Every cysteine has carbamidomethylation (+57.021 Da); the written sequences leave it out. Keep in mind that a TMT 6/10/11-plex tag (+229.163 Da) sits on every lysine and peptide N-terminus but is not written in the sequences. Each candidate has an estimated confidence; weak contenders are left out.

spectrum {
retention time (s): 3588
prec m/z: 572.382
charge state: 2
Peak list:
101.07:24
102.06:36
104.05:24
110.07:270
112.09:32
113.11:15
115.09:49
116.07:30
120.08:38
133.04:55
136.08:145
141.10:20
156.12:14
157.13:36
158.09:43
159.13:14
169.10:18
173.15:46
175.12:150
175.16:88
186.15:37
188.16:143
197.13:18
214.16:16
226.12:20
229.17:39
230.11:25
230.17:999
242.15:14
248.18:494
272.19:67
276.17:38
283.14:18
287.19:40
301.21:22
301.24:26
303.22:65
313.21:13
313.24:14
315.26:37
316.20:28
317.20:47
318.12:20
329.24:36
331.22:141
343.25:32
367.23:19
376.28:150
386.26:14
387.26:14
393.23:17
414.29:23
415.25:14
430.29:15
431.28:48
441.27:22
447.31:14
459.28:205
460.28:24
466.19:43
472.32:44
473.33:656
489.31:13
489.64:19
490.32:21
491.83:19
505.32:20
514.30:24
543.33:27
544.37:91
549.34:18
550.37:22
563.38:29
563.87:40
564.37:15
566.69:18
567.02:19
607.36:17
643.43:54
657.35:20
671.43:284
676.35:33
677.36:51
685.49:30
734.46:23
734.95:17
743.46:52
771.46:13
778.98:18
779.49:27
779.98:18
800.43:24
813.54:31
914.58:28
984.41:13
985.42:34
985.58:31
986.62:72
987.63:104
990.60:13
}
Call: AASLVPK, toss-up; or ALSVAPK, long shot
More than one sequence is compatible with the scan.
Neutral mass: 1142.749 Da
Peaks accounted for for the first candidate:
- 230.17: whole tag
- 301.21: b1
- 376.28: y1
- 431.28: a3
- 441.27: b3-H2O
- 459.28: b3
- 473.33: y2
- 563.38: parent-H2O(2+)
- 563.87: parent-NH3(2+)
- 643.43: a5
- 671.43: b5
- 685.49: y4

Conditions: The analysed material came from Bos taurus. The sample: material: serum. The protein sample was treated with trypsin for digestion. Instrument of acquisition: Q Exactive.